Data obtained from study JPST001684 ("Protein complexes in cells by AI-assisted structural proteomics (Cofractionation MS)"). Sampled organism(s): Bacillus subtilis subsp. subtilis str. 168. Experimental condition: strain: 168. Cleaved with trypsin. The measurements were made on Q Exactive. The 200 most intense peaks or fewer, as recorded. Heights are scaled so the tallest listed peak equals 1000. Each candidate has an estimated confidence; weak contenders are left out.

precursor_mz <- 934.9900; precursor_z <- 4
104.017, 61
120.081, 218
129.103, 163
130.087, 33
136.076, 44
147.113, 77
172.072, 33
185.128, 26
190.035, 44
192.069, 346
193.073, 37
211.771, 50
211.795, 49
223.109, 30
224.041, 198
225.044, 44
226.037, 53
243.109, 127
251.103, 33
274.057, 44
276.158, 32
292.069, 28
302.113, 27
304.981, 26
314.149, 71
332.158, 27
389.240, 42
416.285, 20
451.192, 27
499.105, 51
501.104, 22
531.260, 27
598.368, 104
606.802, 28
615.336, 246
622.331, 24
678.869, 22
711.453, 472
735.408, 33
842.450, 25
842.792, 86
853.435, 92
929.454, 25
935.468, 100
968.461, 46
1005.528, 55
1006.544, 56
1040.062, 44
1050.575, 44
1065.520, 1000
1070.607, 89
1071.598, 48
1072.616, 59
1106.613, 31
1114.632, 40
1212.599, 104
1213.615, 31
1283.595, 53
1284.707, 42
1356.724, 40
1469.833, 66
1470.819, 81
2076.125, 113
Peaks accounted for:
  147.113 y_1
  276.158 y_2
  389.240 y_3
  615.336 y_5
  853.435 y_7
  968.461 y_8
  1065.520 y_9
  1212.599 y_10
  606.802 y_10^2
  598.368 b_5
  711.453 b_6
  1356.724 b_12
  678.869 b_12^2
  1469.833 b_13
  735.408 b_13^2
  1106.613 b_20^2
  842.450 b_24^3
  129.103 y_1-18
  130.087 y_1-17
  172.072 internal GN
  185.128 internal IA
  243.109 internal AGN
  314.149 internal AGNA
  332.158 internal PFS
  451.192 internal PDTH
  120.081 Imm-F
Possible peptides: {"RNITILPFSAENIKPGM[Oxidation]TVIAGNAFPDTHPEIEK": "90%"}
Mods: oxidation on M17 | Formula: C167H266N44O51S | Calculated monoisotopic mass: 3735.9294 Da | Bond coverage: 13 of 33 | Source protein: UDP-N-acetylmuramate--L-alanine ligase (murC, P40778) | Protein positions: 46-79 | Order not shown by the fragments: R1-I5, P7-N12, K14-I20, A21-A24, T28-H29, P30-E31